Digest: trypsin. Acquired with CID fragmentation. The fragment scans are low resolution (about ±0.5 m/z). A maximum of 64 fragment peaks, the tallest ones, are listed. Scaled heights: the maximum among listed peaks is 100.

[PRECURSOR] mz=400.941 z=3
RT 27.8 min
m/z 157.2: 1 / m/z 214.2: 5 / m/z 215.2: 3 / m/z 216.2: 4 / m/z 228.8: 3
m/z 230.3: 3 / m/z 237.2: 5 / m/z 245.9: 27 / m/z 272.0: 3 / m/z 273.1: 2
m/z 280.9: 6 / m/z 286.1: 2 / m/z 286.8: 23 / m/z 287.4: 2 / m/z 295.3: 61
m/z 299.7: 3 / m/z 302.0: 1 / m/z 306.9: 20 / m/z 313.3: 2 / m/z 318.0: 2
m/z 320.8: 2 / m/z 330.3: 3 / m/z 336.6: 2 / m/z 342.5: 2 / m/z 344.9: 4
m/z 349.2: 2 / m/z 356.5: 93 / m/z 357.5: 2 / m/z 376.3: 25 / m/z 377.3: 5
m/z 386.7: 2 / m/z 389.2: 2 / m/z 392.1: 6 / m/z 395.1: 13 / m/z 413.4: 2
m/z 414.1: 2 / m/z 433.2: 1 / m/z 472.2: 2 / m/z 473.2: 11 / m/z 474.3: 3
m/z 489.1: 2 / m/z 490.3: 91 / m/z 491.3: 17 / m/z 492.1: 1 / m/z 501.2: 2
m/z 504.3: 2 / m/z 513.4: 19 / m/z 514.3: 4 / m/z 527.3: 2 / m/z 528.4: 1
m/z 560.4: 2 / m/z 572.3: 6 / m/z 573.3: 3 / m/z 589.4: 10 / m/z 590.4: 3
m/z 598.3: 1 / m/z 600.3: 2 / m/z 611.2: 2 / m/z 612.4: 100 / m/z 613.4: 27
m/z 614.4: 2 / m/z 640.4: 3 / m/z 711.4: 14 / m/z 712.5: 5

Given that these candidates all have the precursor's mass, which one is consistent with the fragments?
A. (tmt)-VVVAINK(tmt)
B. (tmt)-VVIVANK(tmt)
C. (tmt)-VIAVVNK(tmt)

(tmt)-VIAVVNK(tmt), labeled C. In terms of matched b and y ions, the counts are 7 for A, 7 for B and 9 for C.

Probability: 90%
Identified fragments:
376.3  y1
490.3  y2
245.9  y2²⁺
589.4  y3
295.3  y3²⁺
513.4  b3
612.4  b4
306.9  b4²⁺
711.4  b5
356.5  b5²⁺
473.2  y2-NH3
395.1  p-H2O³⁺
377.3  y1 iso1
474.3  y2-NH3 iso1
491.3  y2 iso1
514.3  b3 iso1
590.4  y3 iso1
613.4  b4 iso1
712.5  b5 iso1